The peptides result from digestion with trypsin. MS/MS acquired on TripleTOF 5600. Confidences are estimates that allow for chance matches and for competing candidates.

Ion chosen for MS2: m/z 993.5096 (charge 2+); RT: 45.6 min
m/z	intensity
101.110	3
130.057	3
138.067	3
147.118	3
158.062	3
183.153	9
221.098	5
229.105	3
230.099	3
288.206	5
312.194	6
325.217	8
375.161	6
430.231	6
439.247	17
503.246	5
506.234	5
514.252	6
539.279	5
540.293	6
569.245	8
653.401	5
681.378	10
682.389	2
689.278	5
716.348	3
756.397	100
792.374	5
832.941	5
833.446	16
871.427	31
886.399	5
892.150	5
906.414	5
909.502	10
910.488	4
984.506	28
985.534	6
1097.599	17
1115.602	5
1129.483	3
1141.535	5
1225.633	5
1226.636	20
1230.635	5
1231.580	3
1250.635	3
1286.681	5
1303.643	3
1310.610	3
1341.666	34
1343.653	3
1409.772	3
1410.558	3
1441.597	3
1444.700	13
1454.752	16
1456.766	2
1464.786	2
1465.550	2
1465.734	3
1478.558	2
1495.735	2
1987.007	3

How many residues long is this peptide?
17 residues.

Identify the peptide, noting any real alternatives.
GYTPILDELLDPENQIR
Estimated confidence: confident

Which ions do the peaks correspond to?
288.206: y2, 756.397: y6, 871.427: y7, 984.506: y8, 1097.599: y9, 1226.636: y10, 1341.666: y11, 1454.752: y12, 832.941: y14^2, 1115.602: b10, 1230.635: b11, 540.293: y9-H2O^2, 312.194: TPI internal, 681.378: PILDEL internal

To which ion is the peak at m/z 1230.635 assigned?
The annotation at m/z 1230.635 is b11, which stands for the first 11 residues (GYTPILDELLD), charge 1+.